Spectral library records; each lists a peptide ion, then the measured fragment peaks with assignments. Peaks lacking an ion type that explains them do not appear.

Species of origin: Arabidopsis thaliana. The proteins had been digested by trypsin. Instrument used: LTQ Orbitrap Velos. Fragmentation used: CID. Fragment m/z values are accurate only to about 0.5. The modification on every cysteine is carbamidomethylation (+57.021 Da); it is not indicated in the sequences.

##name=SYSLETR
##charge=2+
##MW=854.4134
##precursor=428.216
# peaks
(136.0) 4 = imm. Y
(223.1) 56 = a2
(251.1) 34 = b2
(276.2) 13 = y2
(294.3) 9 = y5-H2O++
(320.2) 6 = b3-H2O
(338.2) 6 = b3
(384.8) 2 = y6++
(387.3) 4 = y3-H2O
(518.4) 16 = y4
(519.4) 2 = y4 isotope
(562.3) 3 = b5-H2O
(587.4) 21 = y5-H2O
(605.4) 100 = y5
(606.4) 11 = y5 isotope
$$$$
Estimated confidence: confident